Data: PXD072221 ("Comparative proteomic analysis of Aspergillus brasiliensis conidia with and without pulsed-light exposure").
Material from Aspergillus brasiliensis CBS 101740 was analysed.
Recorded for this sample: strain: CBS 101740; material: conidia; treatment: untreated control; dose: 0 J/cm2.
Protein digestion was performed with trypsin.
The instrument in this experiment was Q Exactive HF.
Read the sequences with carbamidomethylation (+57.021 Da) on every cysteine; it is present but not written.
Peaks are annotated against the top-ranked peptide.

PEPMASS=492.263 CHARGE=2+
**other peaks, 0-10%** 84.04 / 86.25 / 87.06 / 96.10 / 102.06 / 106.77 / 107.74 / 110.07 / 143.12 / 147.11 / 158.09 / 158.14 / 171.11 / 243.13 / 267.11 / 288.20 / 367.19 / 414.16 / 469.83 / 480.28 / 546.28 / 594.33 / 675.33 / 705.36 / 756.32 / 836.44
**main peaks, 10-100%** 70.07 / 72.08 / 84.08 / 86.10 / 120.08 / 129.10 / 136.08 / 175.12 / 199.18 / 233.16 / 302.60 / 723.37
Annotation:
| m/z | ion |
|---|---|
| 147.11 | y(1) |
| 367.19 | y(3) |
| 480.28 | y(4) |
| 594.33 | y(5) |
| 723.37 | y(6) |
| 836.44 | y(7) |
| 129.10 | y(1)-H2O |
| 705.36 | y(6)-H2O |
| 233.16 | a(2) |
| 143.12 | int(LG-CO) |
| 171.11 | int(LG) |
| 243.13 | int(LE) |
| 84.04 | immonium E-H2O |
| 84.08 | immonium K-NH3 |
| 86.10 | immonium L/I |
| 87.06 | immonium N |
| 102.06 | immonium E |
| 120.08 | immonium F |
| 136.08 | immonium Y |
Proposed sequence: FLENLGYK - 99%
Intensity explained: 66%
Bonds covered: 6 of 7
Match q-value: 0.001
From protein: Elongation factor 1-alpha (ASPBRDRAFT_191107, A0A1L9V1J5)
Location: 455-462
Order not fixed by the main ion series: G6-Y7